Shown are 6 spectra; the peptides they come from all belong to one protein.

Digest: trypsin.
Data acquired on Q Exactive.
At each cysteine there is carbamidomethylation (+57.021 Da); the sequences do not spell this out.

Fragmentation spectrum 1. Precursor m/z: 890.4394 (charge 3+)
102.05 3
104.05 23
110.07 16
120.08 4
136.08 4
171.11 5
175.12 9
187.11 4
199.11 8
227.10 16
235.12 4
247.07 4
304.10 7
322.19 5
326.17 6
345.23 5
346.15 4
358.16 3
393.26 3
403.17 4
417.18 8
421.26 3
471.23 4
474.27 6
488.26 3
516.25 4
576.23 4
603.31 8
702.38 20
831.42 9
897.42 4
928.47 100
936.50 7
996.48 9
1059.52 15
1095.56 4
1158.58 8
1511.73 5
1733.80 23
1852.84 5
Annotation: 102.05: imm. E | 104.05: imm. M | 110.07: imm. H | 136.08: imm. Y | 171.11: b2 | 175.12: y1 | 199.11: PE-CO internal | 227.10: PE internal | 235.12: HP internal | 247.07: MD internal | 304.10: GMD internal | 322.19: LAH internal | 326.17: PEV internal | 345.23: y3 | 346.15: MDV internal | 403.17: GMDV internal | 417.18: b4 | 421.26: VLAH internal | 474.27: y4 | 516.25: b5 | 576.23: PEGYE internal | 603.31: y5 | 702.38: y6 | 831.42: y7 | 928.47: y8 | 936.50: b9 | 1059.52: y9 | 1158.58: y10 | 1511.73: b14 | 1733.80: y15 | 1852.84: y16-H2O
Match: LGMDVVLAHPEGYEVMPEVEEVAR
ID confidence: almost certain

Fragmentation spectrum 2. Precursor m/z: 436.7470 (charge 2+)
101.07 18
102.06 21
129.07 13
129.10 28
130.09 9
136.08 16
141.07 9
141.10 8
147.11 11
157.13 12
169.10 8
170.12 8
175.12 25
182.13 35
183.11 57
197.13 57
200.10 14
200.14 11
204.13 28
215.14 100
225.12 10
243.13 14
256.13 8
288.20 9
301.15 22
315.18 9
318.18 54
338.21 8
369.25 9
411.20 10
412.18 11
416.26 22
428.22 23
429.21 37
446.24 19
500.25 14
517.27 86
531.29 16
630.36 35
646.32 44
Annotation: 101.07: imm. Q | 102.06: a1 | 129.10: y1-H2O | 130.09: y1-NH3 | 147.11: y1 | 200.10: AQ internal | 204.13: y2 | 215.14: a2 | 225.12: b2-H2O | 243.13: b2 | 301.15: y3-NH3 | 318.18: y3 | 338.21: b3-H2O | 428.22: y4-H2O | 429.21: y4-NH3 | 446.24: y4 | 500.25: y5-NH3 | 517.27: y5 | 630.36: y6
Match: ELLAQNGK
ID confidence: almost certain

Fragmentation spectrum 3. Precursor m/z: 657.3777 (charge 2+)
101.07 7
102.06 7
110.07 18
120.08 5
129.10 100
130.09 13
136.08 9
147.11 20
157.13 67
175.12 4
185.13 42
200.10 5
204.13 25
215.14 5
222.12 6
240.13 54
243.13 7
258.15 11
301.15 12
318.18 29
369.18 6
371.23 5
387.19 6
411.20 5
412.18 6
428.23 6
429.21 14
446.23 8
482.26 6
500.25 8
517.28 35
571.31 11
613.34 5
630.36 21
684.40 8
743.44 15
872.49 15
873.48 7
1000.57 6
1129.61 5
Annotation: 101.07: imm. Q | 102.06: imm. E | 129.10: y1-H2O | 130.09: y1-NH3 | 147.11: y1 | 157.13: a2 | 185.13: b2 | 200.10: AQ internal | 204.13: y2 | 215.14: LE-CO internal | 240.13: EK-H2O internal | 243.13: LE internal | 258.15: EK internal | 301.15: y3-NH3 | 318.18: y3 | 369.18: EKE-H2O internal | 371.23: LEK internal | 387.19: EKE internal | 428.23: y8-NH3²⁺ | 429.21: y4-NH3 | 446.23: y4 | 500.25: y5-NH3 | 517.28: y5 | 571.31: b5 | 613.34: y6-NH3 | 630.36: y6 | 684.40: b6 | 743.44: y7 | 872.49: y8 | 1000.57: y9 | 1129.61: y10
Match: ALEKELLAQNGK
ID confidence: almost certain

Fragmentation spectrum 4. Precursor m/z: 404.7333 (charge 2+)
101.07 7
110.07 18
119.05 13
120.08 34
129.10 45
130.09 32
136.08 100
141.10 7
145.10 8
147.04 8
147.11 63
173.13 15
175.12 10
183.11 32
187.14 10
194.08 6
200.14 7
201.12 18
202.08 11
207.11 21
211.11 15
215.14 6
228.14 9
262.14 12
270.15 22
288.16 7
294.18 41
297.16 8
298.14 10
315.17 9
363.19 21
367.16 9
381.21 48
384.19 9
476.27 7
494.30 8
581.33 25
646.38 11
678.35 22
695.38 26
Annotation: 120.08: imm. F | 129.10: y1-H2O | 130.09: y1-NH3 | 147.11: y1 | 173.13: SL-CO internal | 183.11: SL-H2O internal | 200.14: a2 | 201.12: SL internal | 202.08: NS internal | 211.11: b2-NH3 | 228.14: b2 | 270.15: SLS-H2O internal | 288.16: SLS internal | 294.18: y2 | 297.16: b3-H2O | 298.14: b3-NH3 | 315.17: b3 | 381.21: y3 | 494.30: y4 | 581.33: y5 | 678.35: y6-NH3 | 695.38: y6
Match: LNSLSFK
ID confidence: almost certain

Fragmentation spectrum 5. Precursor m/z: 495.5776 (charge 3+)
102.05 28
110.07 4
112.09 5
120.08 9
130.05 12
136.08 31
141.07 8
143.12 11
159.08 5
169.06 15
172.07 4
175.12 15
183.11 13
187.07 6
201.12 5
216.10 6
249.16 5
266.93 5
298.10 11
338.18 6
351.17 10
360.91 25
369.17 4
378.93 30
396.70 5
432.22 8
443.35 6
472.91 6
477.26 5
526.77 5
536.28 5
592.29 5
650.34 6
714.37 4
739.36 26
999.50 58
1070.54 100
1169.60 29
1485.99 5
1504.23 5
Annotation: 102.05: a1 | 112.09: imm. R-NH3 | 120.08: imm. F | 136.08: imm. Y | 159.08: a2 | 169.06: b2-H2O | 175.12: y1 | 187.07: b2 | 216.10: AGS internal | 298.10: b3-H2O | 338.18: y2 | 477.26: y3-NH3 | 526.77: y9-H2O²⁺ | 592.29: y4-NH3 | 739.36: y5-NH3 | 999.50: y8 | 1070.54: y9 | 1169.60: y10
Match: EGEVAGSVFDRYR
ID confidence: almost certain

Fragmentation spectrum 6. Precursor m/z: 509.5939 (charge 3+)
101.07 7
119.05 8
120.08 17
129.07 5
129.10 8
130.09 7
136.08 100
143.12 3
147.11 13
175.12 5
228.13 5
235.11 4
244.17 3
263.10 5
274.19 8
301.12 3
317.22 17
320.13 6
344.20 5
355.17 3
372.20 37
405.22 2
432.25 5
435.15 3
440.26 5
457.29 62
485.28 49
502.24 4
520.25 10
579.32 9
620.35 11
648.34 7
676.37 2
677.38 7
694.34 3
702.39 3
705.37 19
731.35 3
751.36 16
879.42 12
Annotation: 120.08: imm. F | 129.07: GA internal | 129.10: y1-H2O | 130.09: y1-NH3 | 136.08: imm. Y | 147.11: y1 | 228.13: NL internal | 235.11: DF-CO internal | 263.10: DF internal | 301.12: GAGD internal | 317.22: y3 | 320.13: GDF internal | 344.20: a3 | 355.17: b3-NH3 | 372.20: b3 | 405.22: LYGA internal | 432.25: y4 | 435.15: GDFD internal | 457.29: a4 | 485.28: b4 | 579.32: y5 | 677.38: a6 | 694.34: y6 | 705.37: b6 | 751.36: y7 | 879.42: y9
Match: RTNLYGAGDFDGIK
ID confidence: almost certain

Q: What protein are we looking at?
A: Carbamoyltransferase YgeW (HMPREF9195_00459, A0AA87TH88, Treponema medium).

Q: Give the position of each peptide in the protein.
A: LNSLSFK (12-18), LGMDVVLAHPEGYEVMPEVEEVAR (219-242), RTNLYGAGDFDGIK (282-295), ALEKELLAQNGK (296-307), ELLAQNGK (300-307), EGEVAGSVFDRYR (343-355).

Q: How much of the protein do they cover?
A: The protein has 399 residues and they cover 70 of them (18%).